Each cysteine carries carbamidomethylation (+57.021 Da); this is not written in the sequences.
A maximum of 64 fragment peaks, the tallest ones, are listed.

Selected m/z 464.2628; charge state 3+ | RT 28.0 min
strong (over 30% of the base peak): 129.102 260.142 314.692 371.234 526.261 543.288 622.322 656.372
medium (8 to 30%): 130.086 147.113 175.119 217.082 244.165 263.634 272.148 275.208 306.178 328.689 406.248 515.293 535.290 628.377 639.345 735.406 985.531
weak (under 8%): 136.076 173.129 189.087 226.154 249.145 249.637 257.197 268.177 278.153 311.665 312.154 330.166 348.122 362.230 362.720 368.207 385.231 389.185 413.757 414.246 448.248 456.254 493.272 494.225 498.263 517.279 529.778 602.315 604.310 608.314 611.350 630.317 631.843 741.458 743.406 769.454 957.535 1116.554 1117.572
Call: KREEILSEMKK
Posterior probability: 0.99
Calculated mass: 1389.7650 Da
Precursor error: +1.1 ppm
Intensity explained: 72%
Cleavages seen: 9 of 10
Source protein: APOBEC1 complementation factor (A1CF, Q9NQ94)
Position in protein: 148-158
Protein's organism: Homo sapiens
Fragment annotation: 147.113 [y1], 275.208 [y2], 406.248 [y3], 535.290 [y4], 622.322 [y5], 311.665 [y5++], 735.406 [y6], 368.207 [y6++], 631.843 [y10++], 414.246 [b3], 543.288 [b4], 272.148 [b4++], 656.372 [b5], 328.689 [b5++], 769.454 [b6], 385.231 [b6++], 985.531 [b8], 493.272 [b8++], 129.102 [y1-H2O], 130.086 [y1-NH3], 257.197 [y2-H2O], 517.279 [y4-H2O], 604.310 [y5-H2O], 268.177 [b2-NH3], 526.261 [b4-NH3], 263.634 [b4-NH3++], 639.345 [b5-NH3], 515.293 [a4], 628.377 [a5], 741.458 [a6], 957.535 [a8], 189.087 [internal SE-CO], 217.082 [internal SE], 260.142 [internal MK], 312.154 [internal LSE-H2O], 330.166 [internal LSE], 348.122 [internal SEM], 389.185 [internal EMK]

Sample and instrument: The sample comes from Homo sapiens. Sample conditions: clinical group: histologically normal; time: fetal; material: liver; extract: basic reversed-phase peptide fractionation; method: basic reversed-phase fractionation, LTQ Orbitrap Elite; fraction: 17. Proteins were digested with trypsin. The spectra were recorded with HCD fragmentation.